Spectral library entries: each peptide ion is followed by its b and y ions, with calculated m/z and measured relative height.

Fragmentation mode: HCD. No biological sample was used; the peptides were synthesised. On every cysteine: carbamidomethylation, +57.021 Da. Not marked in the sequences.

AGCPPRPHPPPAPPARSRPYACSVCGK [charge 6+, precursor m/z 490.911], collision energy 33
129.066, 11 "b2"; 147.113, 13 "y1";
204.134, 15 "y2"; 289.096, 6 "b3";
364.165, 15 "y3"; 437.211, 12 "b8++";
534.264, 3 "b10++"; 569.280, 26 "y15+++";
592.959, 6 "y16+++"; 618.309, 3 "b12++";
625.310, 100 "y17+++"; 639.303, 3 "b6";
657.661, 82 "y18+++"; 666.352, 4 "b19+++";
690.012, 27 "y19+++"; 756.364, 4 "y13++";
852.434, 7 "y23+++"; 853.417, 14 "y15++";
873.415, 9 "b8"; 937.462, 18 "y17++";
985.988, 10 "y18++"; 1034.514, 5 "y19++"

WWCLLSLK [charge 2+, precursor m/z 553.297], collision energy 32
147.113, 22 "y1"; 260.197, 12 "y2";
347.229, 43 "y3"; 367.217, 1 "y6++";
373.166, 13 "b2"; 460.313, 22 "y4";
533.197, 5 "b3"; 573.397, 22 "y5";
646.281, 1 "b4"; 733.428, 100 "y6";
846.397, 1 "b6"; 919.507, 48 "y7";
959.481, 32 "b7"

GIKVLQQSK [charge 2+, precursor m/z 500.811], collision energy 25
147.113, 8 "y1"; 171.113, 8 "b2";
234.145, 8 "y2"; 299.208, 7 "b3";
362.203, 7 "y3"; 384.242, 1 "b7++";
398.276, 28 "b4"; 415.758, 100 "y7++";
472.300, 4 "y8++"; 490.262, 16 "y4";
511.360, 11 "b5"; 603.346, 49 "y5";
639.419, 4 "b6"; 702.414, 64 "y6";
830.509, 23 "y7"; 854.509, 3 "b8"

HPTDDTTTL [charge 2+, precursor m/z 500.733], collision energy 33
132.102, 100 "y1"; 233.150, 80 "y2";
235.119, 98 "b2"; 336.167, 12 "b3";
451.194, 9 "b4"; 566.221, 25 "b5";
667.268, 25 "b6"; 768.316, 17 "b7";
869.364, 14 "b8"

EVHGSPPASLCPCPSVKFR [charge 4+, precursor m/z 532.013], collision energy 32
175.119, 5 "y1"; 229.118, 3 "b2";
255.619, 1 "b5++"; 304.145, 26 "b6++";
322.187, 3 "y2"; 330.845, 8 "y8+++";
352.672, 20 "b7++"; 366.177, 6 "b3";
367.221, 8 "y6++"; 384.188, 10 "y9+++";
388.190, 5 "b8++"; 421.883, 1 "y10+++";
423.199, 7 "b4"; 431.706, 10 "b9++";
447.237, 19 "y7++"; 450.282, 6 "y3";
488.248, 3 "b10++"; 495.763, 100 "y8++";
506.923, 1 "y13+++"; 510.231, 29 "b5";
539.274, 4 "y14+++"; 549.351, 2 "y4";
568.264, 3 "b11++"; 575.778, 77 "y9++";
607.283, 15 "b6"; 632.320, 8 "y10++";
636.383, 5 "y5"; 675.836, 21 "y11++";
711.355, 13 "y12++"; 733.436, 68 "y6";
759.881, 7 "y13++"; 775.373, 13 "b8";
862.405, 15 "b9"; 893.466, 7 "y7";
975.489, 6 "b10"; 990.519, 35 "y8";
1150.550, 3 "y9"

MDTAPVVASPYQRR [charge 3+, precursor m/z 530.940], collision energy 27
175.119, 1 "y1"; 247.075, 15 "b2";
348.122, 8 "b3"; 360.201, 1 "y5++";
419.159, 2 "b4"; 439.236, 1 "y7++";
488.770, 4 "y8++"; 538.304, 3 "y9++";
586.830, 100 "y10++"; 622.342, 19 "y4";
622.349, 19 "y11++"; 672.873, 60 "y12++";
730.386, 57 "y13++"; 877.464, 1 "y7"

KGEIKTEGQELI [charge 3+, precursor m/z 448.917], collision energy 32
132.102, 100 "y1"; 186.124, 5 "b2";
245.186, 9 "y2"; 315.166, 12 "b3";
393.721, 3 "b7++"; 422.232, 9 "b8++";
428.250, 41 "b4"; 486.261, 14 "b9++";
550.783, 28 "b10++"; 556.345, 9 "b5";
607.325, 5 "b11++"; 657.393, 5 "b6";
786.436, 10 "b7"; 843.457, 6 "b8";
971.516, 8 "b9"; 1100.558, 6 "b10"

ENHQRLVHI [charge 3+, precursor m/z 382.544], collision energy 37
132.102, 100 "y1"; 269.161, 97 "y2";
333.159, 44 "b5++"; 368.229, 8 "y3";
389.701, 13 "b6++"; 509.210, 10 "b4";
665.311, 48 "b5"; 765.473, 27 "y6";
778.395, 31 "b6"; 877.464, 11 "b7"

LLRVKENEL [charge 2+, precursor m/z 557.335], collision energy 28
132.102, 7 "y1"; 227.175, 7 "b2";
261.145, 5 "y2"; 370.245, 2 "b6++";
375.187, 7 "y3"; 383.277, 19 "b3";
427.266, 16 "b7++"; 444.251, 3 "y7++";
482.345, 15 "b4"; 491.788, 100 "b8++";
500.793, 86 "y8++"; 504.230, 4 "y4";
610.440, 30 "b5"; 632.325, 5 "y5";
731.393, 8 "y6"; 739.482, 25 "b6";
853.525, 18 "b7"; 887.495, 7 "y7";
982.568, 5 "b8"; 1000.579, 5 "y8"

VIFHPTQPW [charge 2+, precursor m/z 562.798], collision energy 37
205.097, 21 "y1"; 213.160, 11 "b2";
302.150, 100 "y2"; 348.197, 1 "b6++";
360.228, 2 "b3"; 430.208, 1 "y3";
497.287, 34 "b4"; 594.340, 2 "b5";
628.309, 3 "y5"; 695.388, 7 "b6";
823.446, 13 "b7"; 912.436, 1 "y7";
1025.520, 1 "y8"

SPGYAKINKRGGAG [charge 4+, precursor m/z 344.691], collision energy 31
147.076, 4 "y2"; 185.092, 7 "b2";
242.114, 2 "b3"; 273.161, 1 "y6++";
330.183, 13 "y7++"; 378.884, 8 "y11+++";
386.725, 24 "y8++"; 397.891, 18 "y12+++";
417.220, 10 "y5"; 430.242, 37 "y13+++";
450.772, 38 "y9++"; 486.291, 76 "y10++";
545.315, 34 "y6"; 567.823, 23 "y11++";
596.333, 100 "y12++"; 659.358, 52 "y7";
772.442, 50 "y8"; 900.537, 10 "y9";
971.574, 7 "y10"

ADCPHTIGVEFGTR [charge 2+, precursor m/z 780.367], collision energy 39
175.119, 100 "y1"; 187.071, 13 "b2";
333.188, 9 "y3"; 347.102, 19 "b3";
480.257, 28 "y4"; 609.299, 16 "y5";
765.389, 54 "y7"; 878.473, 54 "y8";
979.521, 68 "y9"; 1116.580, 38 "y10";
1213.632, 19 "y11"

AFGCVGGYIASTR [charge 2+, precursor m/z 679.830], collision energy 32
175.119, 4 "y1"; 219.113, 20 "b2";
276.134, 8 "b3"; 276.167, 2 "y2";
363.199, 8 "y3"; 434.236, 15 "y4";
436.165, 7 "b4"; 535.233, 1 "b5";
542.266, 1 "y10++"; 547.320, 11 "y5";
570.777, 1 "y11++"; 592.255, 1 "b6";
644.311, 1 "y12++"; 710.383, 7 "y6";
767.405, 18 "y7"; 812.340, 1 "b8";
824.426, 100 "y8"; 923.495, 37 "y9";
925.424, 1 "b9"; 1083.525, 6 "y10";
1140.547, 26 "y11"; 1287.615, 1 "y12"